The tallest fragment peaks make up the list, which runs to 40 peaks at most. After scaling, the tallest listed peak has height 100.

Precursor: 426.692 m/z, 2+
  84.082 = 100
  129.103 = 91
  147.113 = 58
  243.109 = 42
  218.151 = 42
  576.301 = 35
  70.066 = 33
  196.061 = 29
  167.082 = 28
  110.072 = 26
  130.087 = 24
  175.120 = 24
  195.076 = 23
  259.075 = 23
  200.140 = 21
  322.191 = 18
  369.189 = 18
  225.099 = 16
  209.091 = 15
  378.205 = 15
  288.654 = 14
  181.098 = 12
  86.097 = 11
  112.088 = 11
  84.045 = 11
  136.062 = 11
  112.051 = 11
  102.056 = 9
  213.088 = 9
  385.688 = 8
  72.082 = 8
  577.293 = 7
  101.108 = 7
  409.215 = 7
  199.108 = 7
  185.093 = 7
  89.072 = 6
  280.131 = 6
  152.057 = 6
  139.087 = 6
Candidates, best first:
#1 EM(+15.99)PTSGSK | 90%
Chemical formula: C33H57N9O15S | Explained intensity: 50% | Bond coverage: 3 of 7 | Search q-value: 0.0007 | From protein: Bifunctional glutamate/proline--tRNA ligase (EPRS1, P07814) | Species: Homo sapiens | Residues the ladder does not order: E1-M2, P3-T4, S5-S7
Fragment ions: imm(P) = 70.066, imm(E-18) = 84.045, imm(K-17) = 84.082, imm(K) = 101.108, a1 = 102.056, y1-18 = 129.103, y1-17 = 130.087, y1 = 147.113, b2-64 = 213.088, b2-18 = 259.075, y6^2 = 288.654, y4 = 378.205, y6 = 576.301

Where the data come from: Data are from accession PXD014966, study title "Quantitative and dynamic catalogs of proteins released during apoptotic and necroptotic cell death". The sample is from Homo sapiens. Cleavage enzyme: trypsin. The fragments were produced by HCD.